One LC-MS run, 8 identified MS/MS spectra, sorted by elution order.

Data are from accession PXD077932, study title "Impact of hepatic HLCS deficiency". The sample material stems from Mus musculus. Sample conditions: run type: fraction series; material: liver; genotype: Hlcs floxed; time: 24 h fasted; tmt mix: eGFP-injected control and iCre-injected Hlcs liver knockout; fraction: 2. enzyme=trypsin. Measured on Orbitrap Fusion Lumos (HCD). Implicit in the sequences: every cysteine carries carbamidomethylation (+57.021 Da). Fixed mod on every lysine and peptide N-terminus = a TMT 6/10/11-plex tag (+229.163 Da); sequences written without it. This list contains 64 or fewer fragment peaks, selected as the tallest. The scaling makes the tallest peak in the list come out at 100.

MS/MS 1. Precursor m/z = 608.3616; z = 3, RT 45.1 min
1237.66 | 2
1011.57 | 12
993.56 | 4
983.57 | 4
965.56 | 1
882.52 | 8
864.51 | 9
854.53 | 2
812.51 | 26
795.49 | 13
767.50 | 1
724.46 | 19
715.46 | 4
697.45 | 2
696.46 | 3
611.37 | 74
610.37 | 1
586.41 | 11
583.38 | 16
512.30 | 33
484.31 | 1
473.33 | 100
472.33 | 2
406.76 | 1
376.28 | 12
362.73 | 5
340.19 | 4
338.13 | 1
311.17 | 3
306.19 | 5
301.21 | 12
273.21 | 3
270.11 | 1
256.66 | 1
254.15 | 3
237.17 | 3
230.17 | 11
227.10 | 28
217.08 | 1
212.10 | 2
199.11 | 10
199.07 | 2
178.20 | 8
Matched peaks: 376.28 (y1 +K) | 473.33 (y2 +P) | 237.17 (y2^2) | 586.41 (y3 +I) | 715.46 (y4 +E) | 812.51 (y5 +P) | 406.76 (y5^2) | 301.21 (b1 +A) | 512.30 (b3 +PN) | 611.37 (b4 +V) | 724.46 (b5 +L) | 795.49 (b6 +A) | 882.52 (b7 +S) | 1011.57 (b8 +E) | 1237.66 (b10 +PE) | 697.45 (y4-18) | 864.51 (b7-18) | 993.56 (b8-18) | 273.21 (a1) | 484.31 (a3) | 583.38 (a4) | 696.46 (a5) | 767.50 (a6) | 854.53 (a7) | 983.57 (a8) | 199.07 (internal SE-18) | 199.11 (internal EP-28) | 212.10 (internal PN) | 217.08 (internal SE) | 227.10 (internal EP) | 311.17 (internal PNV) | 340.19 (internal PEI) | 230.17 (intact tag)
ID: APNVLASEPEIPK (99%)
Precursor mass error: +1.3 ppm
Cleavages seen: 11 of 12
Source protein: Adenylate kinase 2, mitochondrial (Ak2, Q9WTP6)
Taxon: Mus musculus
Neutral mass: 1822.063 Da

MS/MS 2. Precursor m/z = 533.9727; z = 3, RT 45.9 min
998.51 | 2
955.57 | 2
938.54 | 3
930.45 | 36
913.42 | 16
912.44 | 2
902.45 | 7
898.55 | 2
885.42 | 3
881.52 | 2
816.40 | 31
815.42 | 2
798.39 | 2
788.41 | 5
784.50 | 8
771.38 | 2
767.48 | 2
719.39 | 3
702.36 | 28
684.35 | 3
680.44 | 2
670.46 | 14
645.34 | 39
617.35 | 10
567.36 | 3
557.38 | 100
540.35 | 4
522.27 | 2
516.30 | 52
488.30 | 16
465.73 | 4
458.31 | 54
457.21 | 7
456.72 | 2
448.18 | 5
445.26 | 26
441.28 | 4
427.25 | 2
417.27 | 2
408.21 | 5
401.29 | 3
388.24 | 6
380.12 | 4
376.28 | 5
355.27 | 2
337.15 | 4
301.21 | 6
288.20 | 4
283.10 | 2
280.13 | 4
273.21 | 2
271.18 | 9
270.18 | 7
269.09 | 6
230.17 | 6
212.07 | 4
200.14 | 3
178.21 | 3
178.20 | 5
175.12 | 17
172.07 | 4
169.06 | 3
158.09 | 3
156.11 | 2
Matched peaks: 175.12 (y1 +R) | 288.20 (y2 +L) | 401.29 (y3 +L) | 458.31 (y4 +G) | 557.38 (y5 +V) | 670.46 (y6 +I) | 784.50 (y7 +N) | 898.55 (y8 +N) | 955.57 (y9 +G) | 301.21 (b1 +A) | 388.24 (b2 +S) | 445.26 (b3 +G) | 516.30 (b4 +A) | 645.34 (b5 +E) | 702.36 (b6 +G) | 816.40 (b7 +N) | 930.45 (b8 +N) | 158.09 (y1-17) | 271.18 (y2-17) | 441.28 (y4-17) | 540.35 (y5-17) | 767.48 (y7-17) | 881.52 (y8-17) | 938.54 (y9-17) | 427.25 (b3-18) | 684.35 (b6-18) | 798.39 (b7-18) | 912.44 (b8-18) | 913.42 (b8-17) | 273.21 (a1) | 417.27 (a3) | 488.30 (a4) | 617.35 (a5) | 788.41 (a7) | 902.45 (a8) | 172.07 (internal GN) | 270.18 (internal IVG) | 230.17 (intact tag)
ID: ASGAEGNNIVGLLR (99%)
Precursor mass error: +1.2 ppm
Cleavages seen: 13 of 13
Source protein: Hexokinase-4 (Gck, P52792)
Taxon: Mus musculus
Neutral mass: 1598.896 Da

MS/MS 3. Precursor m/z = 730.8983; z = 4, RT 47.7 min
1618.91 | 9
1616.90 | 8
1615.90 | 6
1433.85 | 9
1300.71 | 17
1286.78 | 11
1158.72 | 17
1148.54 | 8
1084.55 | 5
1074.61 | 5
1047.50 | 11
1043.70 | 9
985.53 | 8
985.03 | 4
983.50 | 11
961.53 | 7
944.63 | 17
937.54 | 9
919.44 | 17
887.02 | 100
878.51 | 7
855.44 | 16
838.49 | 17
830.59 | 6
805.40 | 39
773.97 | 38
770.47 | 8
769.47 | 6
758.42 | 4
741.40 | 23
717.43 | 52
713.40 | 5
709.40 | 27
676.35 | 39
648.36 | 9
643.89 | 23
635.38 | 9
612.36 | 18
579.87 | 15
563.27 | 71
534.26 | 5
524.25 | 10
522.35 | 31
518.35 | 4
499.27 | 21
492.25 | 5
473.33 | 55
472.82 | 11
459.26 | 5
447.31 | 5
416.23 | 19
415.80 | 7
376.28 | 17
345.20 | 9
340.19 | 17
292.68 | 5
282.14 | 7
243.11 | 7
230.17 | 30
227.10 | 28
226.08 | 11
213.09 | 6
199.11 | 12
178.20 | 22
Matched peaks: 376.28 (y1 +K) | 473.33 (y2 +P) | 830.59 (y3 +K) | 415.80 (y3^2) | 944.63 (y4 +N) | 472.82 (y4^2) | 1043.70 (y5 +V) | 522.35 (y5^2) | 1158.72 (y6 +D) | 579.87 (y6^2) | 1286.78 (y7 +Q) | 643.89 (y7^2) | 1433.85 (y8 +F) | 717.43 (y8^2) | 773.97 (y9^2 +L) | 838.49 (y10^2 +E) | 887.02 (y11^2 +P) | 937.54 (y12^2 +T) | 345.20 (b1 +D) | 416.23 (b2 +A) | 563.27 (b3 +M(ox)) | 676.35 (b4 +L) | 805.40 (b5 +E) | 919.44 (b6 +N) | 1047.50 (b7 +Q) | 1148.54 (b8 +T) | 635.38 (y7-17^2) | 878.51 (y11-17^2) | 499.27 (b3-64) | 612.36 (b4-64) | 741.40 (b5-64) | 855.44 (b6-64) | 983.50 (b7-64) | 1084.55 (b8-64) | 648.36 (a4) | 199.11 (internal TP) | 227.10 (internal PE) | 243.11 (internal NQ) | 340.19 (internal PEL) | 230.17 (intact tag)
ID: DAM(ox)LENQTPELFQDVNKPK (99%)
Precursor mass error: +0.7 ppm
Cleavages seen: 18 of 18
Source protein: Fatty acid synthase (Fasn, P19096)
Taxon: Mus musculus
Neutral mass: 2919.564 Da

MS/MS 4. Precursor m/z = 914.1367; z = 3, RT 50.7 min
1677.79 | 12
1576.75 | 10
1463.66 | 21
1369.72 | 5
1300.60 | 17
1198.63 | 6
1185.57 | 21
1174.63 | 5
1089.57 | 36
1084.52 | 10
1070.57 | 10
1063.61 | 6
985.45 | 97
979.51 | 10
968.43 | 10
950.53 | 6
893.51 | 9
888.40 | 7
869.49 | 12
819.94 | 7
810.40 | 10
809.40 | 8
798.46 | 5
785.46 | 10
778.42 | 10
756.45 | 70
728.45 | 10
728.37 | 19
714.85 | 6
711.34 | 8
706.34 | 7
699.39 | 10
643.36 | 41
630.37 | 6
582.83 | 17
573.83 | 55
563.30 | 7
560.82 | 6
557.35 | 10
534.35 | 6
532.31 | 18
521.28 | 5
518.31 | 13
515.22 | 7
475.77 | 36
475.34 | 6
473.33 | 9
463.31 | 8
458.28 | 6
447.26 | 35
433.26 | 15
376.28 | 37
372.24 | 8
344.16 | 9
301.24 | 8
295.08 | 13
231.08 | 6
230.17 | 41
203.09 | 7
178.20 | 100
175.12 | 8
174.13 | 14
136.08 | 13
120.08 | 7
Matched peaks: 175.12 (y1 +R) | 728.37 (y6) | 888.40 (y7 +C) | 985.45 (y8 +P) | 1084.52 (y9 +V) | 1185.57 (y10 +T) | 1300.60 (y11 +D) | 1463.66 (y12 +Y) | 1576.75 (y13 +L) | 1677.79 (y14 +T) | 458.28 (b2 +VE) | 643.36 (b4 +AN) | 756.45 (b5 +L) | 893.51 (b6 +H) | 447.26 (b6^2) | 950.53 (b7 +G) | 475.77 (b7^2) | 1063.61 (b8 +L) | 532.31 (b8^2) | 582.83 (b9^2 +T) | 778.42 (b12^2 +LYD) | 515.22 (y4-17) | 711.34 (y6-17) | 968.43 (y8-17) | 573.83 (b9-18^2) | 630.37 (b10-18^2) | 819.94 (b13-18^2) | 301.24 (a1) | 728.45 (a5) | 136.08 (Imm-Y) | 230.17 (intact tag)
ID: VEANLHGLTLYDTVPCPVNNER (99%)
Precursor mass error: +1.1 ppm
Cleavages seen: 15 of 21
Source protein: DNA damage-regulated autophagy modulator protein 2 (Dram2, Q9CR48)
Taxon: Mus musculus
Neutral mass: 2739.388 Da

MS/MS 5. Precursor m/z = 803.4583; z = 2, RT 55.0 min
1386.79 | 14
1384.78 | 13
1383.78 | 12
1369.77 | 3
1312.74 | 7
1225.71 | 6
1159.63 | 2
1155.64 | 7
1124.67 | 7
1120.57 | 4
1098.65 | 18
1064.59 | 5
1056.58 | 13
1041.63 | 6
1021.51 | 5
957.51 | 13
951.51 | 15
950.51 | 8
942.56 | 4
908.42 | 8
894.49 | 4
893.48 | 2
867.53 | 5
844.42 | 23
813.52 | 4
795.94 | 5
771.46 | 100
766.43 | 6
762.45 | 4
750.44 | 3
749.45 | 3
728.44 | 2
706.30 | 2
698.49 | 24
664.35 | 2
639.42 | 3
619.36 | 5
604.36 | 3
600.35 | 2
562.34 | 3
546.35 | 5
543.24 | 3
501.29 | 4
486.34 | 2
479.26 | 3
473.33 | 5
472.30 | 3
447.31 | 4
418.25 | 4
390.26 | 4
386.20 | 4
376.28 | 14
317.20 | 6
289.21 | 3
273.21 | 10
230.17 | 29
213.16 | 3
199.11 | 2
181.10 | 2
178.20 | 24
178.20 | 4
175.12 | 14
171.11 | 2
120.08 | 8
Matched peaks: 175.12 (y1 +R) | 486.34 (y4 +VLV) | 698.49 (y6 +LV) | 813.52 (y7 +D) | 942.56 (y8 +E) | 1041.63 (y9 +V) | 317.20 (b1 +S) | 418.25 (b2 +T) | 664.35 (b4 +M(ox)V) | 908.42 (b6 +ED) | 1021.51 (b7 +L) | 1120.57 (b8 +V) | 1124.67 (y10-64) | 1225.71 (y11-64) | 501.29 (b3-64) | 600.35 (b4-64) | 844.42 (b6-64) | 957.51 (b7-64) | 1056.58 (b8-64) | 1155.64 (b9-64) | 289.21 (a1) | 390.26 (a2) | 771.46 (precursor-64^2) | 230.17 (intact tag)
ID: STM(ox)VEDLVVLVR (99%)
Precursor mass error: +0.6 ppm
Cleavages seen: 9 of 11
Source protein: Complement component C8 beta chain (C8b, Q8BH35)
Taxon: Mus musculus
Neutral mass: 1604.902 Da

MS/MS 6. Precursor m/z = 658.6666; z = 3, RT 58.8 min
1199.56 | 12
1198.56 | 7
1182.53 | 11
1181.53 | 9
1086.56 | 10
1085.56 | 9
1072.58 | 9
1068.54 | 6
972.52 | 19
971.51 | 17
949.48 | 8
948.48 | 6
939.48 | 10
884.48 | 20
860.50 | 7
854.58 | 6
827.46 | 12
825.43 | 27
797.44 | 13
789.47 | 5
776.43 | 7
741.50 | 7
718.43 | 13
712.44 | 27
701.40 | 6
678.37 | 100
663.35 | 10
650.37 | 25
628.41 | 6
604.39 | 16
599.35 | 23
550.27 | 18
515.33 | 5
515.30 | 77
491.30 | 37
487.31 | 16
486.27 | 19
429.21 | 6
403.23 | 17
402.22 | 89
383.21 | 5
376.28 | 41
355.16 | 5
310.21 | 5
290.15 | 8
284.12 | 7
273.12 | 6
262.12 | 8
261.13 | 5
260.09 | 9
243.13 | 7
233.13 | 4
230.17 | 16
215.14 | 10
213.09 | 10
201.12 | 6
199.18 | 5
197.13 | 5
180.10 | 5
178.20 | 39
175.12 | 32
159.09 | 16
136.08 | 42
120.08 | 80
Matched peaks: 175.12 (y1 +R) | 290.15 (y2 +D) | 403.23 (y3 +I) | 550.27 (y4 +M(ox)) | 663.35 (y5 +L) | 776.43 (y6 +L) | 948.48 (y8 +GD) | 402.22 (b2 +GD) | 515.30 (b3 +I) | 678.37 (b4 +Y) | 825.43 (b5 +F) | 939.48 (b6 +N) | 1198.56 (b9 +SGD) | 273.12 (y2-17) | 486.27 (y4-64) | 599.35 (y5-64) | 712.44 (y6-64) | 827.46 (y7-64) | 884.48 (y8-64) | 971.51 (y9-64) | 1085.56 (y10-64) | 1181.53 (b9-17) | 487.31 (a3) | 650.37 (a4) | 797.44 (a5) | 233.13 (internal LM(ox)-28) | 260.09 (internal SGD) | 261.13 (internal LM(ox)) | 262.12 (internal FN) | 120.08 (Imm-F) | 136.08 (Imm-Y) | 230.17 (intact tag) | 972.52 (y9-64+i) | 1086.56 (y10-64+i) | 1182.53 (b9-17+i)
ID: GDIYFNSGDLLM(ox)IDR (99%)
Precursor mass error: +0.6 ppm
Cleavages seen: 12 of 14
Source protein: Long-chain fatty acid transport protein 2 (Slc27a2, O35488)
Taxon: Mus musculus
Neutral mass: 1972.978 Da

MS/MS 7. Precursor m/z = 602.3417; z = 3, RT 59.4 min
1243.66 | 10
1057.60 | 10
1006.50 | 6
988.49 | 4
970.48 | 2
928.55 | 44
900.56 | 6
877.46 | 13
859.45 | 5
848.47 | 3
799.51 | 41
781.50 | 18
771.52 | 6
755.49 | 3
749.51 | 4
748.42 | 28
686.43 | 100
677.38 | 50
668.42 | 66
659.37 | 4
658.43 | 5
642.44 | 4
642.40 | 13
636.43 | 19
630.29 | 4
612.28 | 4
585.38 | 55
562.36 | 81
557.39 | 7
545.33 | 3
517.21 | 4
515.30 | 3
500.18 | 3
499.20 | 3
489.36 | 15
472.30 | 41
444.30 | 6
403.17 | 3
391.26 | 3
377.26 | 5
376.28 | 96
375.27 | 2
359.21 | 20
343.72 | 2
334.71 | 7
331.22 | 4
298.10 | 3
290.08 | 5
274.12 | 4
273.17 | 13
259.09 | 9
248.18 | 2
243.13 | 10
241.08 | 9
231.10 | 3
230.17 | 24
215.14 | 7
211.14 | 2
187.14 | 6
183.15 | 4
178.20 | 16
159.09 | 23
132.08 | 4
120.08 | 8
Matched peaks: 376.28 (y1 +K) | 562.36 (y2 +W) | 677.38 (y3 +D) | 748.42 (y4 +A) | 877.46 (y5 +E) | 1006.50 (y6 +E) | 359.21 (b1 +E) | 472.30 (b2 +L) | 585.38 (b3 +L) | 686.43 (b4 +T) | 799.51 (b5 +L) | 928.55 (b6 +E) | 1057.60 (b7 +E) | 1243.66 (b9 +AD) | 545.33 (y2-17) | 273.17 (y2-17^2) | 659.37 (y3-18) | 859.45 (y5-18) | 988.49 (y6-18) | 668.42 (b4-18) | 781.50 (b5-18) | 331.22 (a1) | 444.30 (a2) | 557.39 (a3) | 658.43 (a4) | 771.52 (a5) | 900.56 (a6) | 187.14 (internal LT-28) | 215.14 (internal LT) | 231.10 (internal EE-28) | 241.08 (internal EE-18) | 243.13 (internal LE) | 259.09 (internal EE) | 159.09 (Imm-W) | 230.17 (intact tag)
ID: ELLTLEEADWK (99%)
Precursor mass error: +0.5 ppm
Cleavages seen: 10 of 10
Source protein: Phosphatidylinositol-glycan-specific phospholipase D (Gpld1, O70362)
Taxon: Mus musculus
Neutral mass: 1804.003 Da

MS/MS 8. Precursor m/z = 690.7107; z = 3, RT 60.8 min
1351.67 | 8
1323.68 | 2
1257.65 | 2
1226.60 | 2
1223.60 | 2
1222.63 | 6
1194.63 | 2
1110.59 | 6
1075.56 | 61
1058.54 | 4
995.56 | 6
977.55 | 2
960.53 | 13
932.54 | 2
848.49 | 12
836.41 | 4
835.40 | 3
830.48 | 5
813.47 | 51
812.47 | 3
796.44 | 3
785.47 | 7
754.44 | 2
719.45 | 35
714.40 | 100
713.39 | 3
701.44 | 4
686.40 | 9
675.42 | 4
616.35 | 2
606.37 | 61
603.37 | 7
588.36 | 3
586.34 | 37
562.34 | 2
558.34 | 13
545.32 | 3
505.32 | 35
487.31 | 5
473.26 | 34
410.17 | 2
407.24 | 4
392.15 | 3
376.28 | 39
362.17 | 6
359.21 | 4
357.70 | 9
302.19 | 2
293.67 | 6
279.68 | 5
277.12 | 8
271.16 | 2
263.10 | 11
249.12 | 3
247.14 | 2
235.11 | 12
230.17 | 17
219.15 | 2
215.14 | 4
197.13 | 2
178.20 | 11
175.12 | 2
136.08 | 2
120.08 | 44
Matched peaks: 376.28 (y1 +K) | 505.32 (y2 +E) | 606.37 (y3 +T) | 719.45 (y4 +L) | 848.49 (y5 +E) | 995.56 (y6 +F) | 1110.59 (y7 +D) | 1257.65 (y8 +F) | 359.21 (b1 +E) | 473.26 (b2 +N) | 586.34 (b3 +I) | 714.40 (b4 +Q) | 813.47 (b5 +V) | 960.53 (b6 +F) | 1075.56 (b7 +D) | 1222.63 (b8 +F) | 1351.67 (b9 +E) | 487.31 (y2-18) | 588.36 (y3-18) | 701.44 (y4-18) | 830.48 (y5-18) | 977.55 (y6-18) | 796.44 (b5-17) | 1058.54 (b7-17) | 558.34 (a3) | 686.40 (a4) | 785.47 (a5) | 932.54 (a6) | 1194.63 (a8) | 1323.68 (a9) | 197.13 (internal LT-18) | 215.14 (internal LT) | 219.15 (internal VF-28) | 235.11 (internal FD-28) | 247.14 (internal VF) | 249.12 (internal FE-28) | 263.10 (internal FD) | 277.12 (internal FE) | 362.17 (internal VFD) | 392.15 (internal DFE) | 410.17 (internal FDF) | 120.08 (Imm-F) | 230.17 (intact tag)
ID: ENIQVFDFELTEK (99%)
Precursor mass error: +0.8 ppm
Cleavages seen: 12 of 12
Neutral mass: 2069.110 Da